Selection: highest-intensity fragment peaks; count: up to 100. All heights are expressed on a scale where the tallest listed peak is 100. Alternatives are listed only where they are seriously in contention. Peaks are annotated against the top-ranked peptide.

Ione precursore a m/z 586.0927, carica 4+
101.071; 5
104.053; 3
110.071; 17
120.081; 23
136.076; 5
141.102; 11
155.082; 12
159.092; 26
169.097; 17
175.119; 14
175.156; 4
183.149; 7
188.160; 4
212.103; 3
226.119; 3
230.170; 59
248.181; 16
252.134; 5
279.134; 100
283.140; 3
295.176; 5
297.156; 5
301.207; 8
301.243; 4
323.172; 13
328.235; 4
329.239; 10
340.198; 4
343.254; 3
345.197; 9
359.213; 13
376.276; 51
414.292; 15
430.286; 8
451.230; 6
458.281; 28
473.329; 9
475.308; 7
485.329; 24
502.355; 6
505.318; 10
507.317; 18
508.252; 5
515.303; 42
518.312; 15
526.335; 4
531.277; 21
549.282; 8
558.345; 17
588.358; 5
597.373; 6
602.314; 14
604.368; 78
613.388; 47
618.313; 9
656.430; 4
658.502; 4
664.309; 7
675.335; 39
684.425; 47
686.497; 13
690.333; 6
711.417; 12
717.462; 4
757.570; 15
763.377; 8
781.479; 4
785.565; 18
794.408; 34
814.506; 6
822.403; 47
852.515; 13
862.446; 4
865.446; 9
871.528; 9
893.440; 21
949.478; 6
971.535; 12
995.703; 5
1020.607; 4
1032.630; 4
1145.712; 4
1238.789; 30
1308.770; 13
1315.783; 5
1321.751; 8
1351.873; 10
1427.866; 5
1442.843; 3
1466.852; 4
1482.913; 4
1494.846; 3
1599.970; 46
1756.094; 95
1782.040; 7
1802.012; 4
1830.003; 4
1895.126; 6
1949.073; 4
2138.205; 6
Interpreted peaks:
376.28 → y1 +K[+229.1629]
507.32 → y2 +M
604.37 → y3 +P
814.51 → y5 +PL
871.53 → y6 +G
1321.75 → y11
301.21 → b1 +[+229.1629]-A
414.29 → b2 +L
485.33 → b3 +A
613.39 → b4 +Q
684.43 → b5 +A
781.48 → b6 +P
852.52 → b7 +A
1020.61 → b9 +PA
656.43 → a5
226.12 → int(APG)
252.13 → int(PGP)
283.14 → int(QGP)
297.16 → int(QAP)
323.17 → int(PAPG)
451.23 → int(PGPAQ)
508.25 → int(PGPAQG)
101.07 → imm. Q
104.05 → imm. M
230.17 → cleaved tag
Proposed peptide: [+229.1629]-ALAQAPAPAPGPAQGPLPMK[+229.1629]
Assignment confidence: firm, 99%
PTMs: a TMT 6/10/11-plex tag on the N-terminus and a TMT 6/10/11-plex tag on K20
Formula: C101[13C]8H179N25[15N]2O27S

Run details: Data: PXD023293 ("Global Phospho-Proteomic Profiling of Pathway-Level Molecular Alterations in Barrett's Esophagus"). Species of origin: Homo sapiens. Sample details: material: esophageal biopsy; multiplexed: Barrett's esophagus, paired adjacent normal and non-Barrett's control biopsies. The protein sample was treated with trypsin for digestion. Mass spectrometer: Q Exactive HF-X. Charge deconvolution was applied to those fragments whose charge was readable.